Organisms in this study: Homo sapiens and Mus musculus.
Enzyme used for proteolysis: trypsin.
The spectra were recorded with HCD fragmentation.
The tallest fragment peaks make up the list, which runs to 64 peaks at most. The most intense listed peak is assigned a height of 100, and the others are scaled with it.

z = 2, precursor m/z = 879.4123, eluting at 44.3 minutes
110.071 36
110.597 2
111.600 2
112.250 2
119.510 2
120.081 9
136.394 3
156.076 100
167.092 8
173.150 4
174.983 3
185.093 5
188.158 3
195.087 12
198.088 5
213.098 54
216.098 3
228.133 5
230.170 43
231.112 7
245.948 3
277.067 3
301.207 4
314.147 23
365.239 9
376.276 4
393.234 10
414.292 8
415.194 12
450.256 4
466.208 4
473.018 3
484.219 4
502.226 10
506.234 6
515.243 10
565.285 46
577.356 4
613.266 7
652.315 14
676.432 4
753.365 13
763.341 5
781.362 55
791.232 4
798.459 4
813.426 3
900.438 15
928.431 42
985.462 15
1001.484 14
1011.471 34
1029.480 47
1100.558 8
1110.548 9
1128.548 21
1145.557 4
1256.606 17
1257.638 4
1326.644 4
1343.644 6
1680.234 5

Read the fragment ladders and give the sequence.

The precursor at m/z 879.4123, charge 2+, has a neutral mass of 1756.810 Da.

The y ladder begins at 19.018 (water plus a proton) and is read from the C-terminus:
y1 156.076: +137.058 = H
y2 213.098: +57.022 = G
y3 314.147: +101.049 = T
y4 415.194: +101.047 = T
y5 502.226: +87.032 = S
Whole peptide (MH+) minus the last y ion: 1255.59 = unidentified residues

b-ion series, N-terminus onward, starting at 1.007 (a proton):
b1 393.234: +392.227 = Y with the terminal +229.16
b2 450.256: +57.022 = G
b3 565.285: +115.029 = D
b4 652.315: +87.030 = S
b5 781.362: +129.047 = E
b6 928.431: +147.069 = F
b7 1029.480: +101.049 = T
b8 1128.548: +99.068 = V
b9 1256.606: +128.058 = Q
b10 1343.644: +87.038 = S

So the match is (tmt)-YGDSEFTVQSTTGH, and its mass works out to 1756.811 Da.

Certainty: confident, 99%
Peak labels: 110.071 [imm(H)]; 120.081 [imm(F)]; 156.076 [y1]; 195.087 [y2-H2O]; 198.088 [QS-H2O internal]; 213.098 [y2]; 216.098 [QS internal]; 228.133 [VQ internal]; 230.170 [whole tag]; 314.147 [y3]; 365.239 [a1]; 393.234 [b1]; 415.194 [y4]; 450.256 [b2]; 484.219 [y5-H2O]; 502.226 [y5]; 565.285 [b3]; 613.266 [y6-NH3]; 652.315 [b4]; 753.365 [a5]; 763.341 [b5-H2O]; 781.362 [b5]; 900.438 [a6]; 928.431 [b6]; 1001.484 [a7]; 1011.471 [b7-H2O]; 1029.480 [b7]; 1110.548 [b8-H2O]; 1128.548 [b8]; 1256.606 [b9]; 1343.644 [b10]